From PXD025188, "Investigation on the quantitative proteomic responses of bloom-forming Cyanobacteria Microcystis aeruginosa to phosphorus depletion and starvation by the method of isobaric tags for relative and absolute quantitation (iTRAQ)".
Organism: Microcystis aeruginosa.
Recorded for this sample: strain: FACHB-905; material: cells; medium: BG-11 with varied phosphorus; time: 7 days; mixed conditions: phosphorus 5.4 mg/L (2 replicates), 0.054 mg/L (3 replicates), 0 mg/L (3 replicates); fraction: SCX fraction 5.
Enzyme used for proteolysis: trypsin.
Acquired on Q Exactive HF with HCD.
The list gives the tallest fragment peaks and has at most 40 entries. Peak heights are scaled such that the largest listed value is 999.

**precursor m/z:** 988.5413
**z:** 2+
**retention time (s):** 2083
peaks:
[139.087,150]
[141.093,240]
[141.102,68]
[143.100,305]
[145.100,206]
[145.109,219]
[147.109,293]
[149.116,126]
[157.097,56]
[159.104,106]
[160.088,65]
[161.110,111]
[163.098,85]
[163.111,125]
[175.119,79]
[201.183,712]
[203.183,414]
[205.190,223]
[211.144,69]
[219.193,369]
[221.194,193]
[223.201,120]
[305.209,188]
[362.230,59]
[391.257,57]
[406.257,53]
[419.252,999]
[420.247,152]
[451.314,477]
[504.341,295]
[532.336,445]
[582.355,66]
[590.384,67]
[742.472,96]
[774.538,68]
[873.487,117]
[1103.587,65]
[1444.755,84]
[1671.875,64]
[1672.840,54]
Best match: (itraq8)-NLPLMTEGSFMK(itraq8) - firm, 99%
Share of listed intensity explained: 36% | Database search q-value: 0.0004 | Protein match: Glucokinase (glk, B0JIP0) | Location: 300-311 | Residues the ladder does not order: P3-L4, M5-E7, G8-F10
Interpreted peaks: y(1) (451.314) | y(2) (582.355) | y(10) (1444.755) | b(1) (419.252) | b(2) (532.336) | b(4) (742.472) | b(7) (1103.587) | a(1) (391.257) | a(2) (504.341) | whole tag (305.209)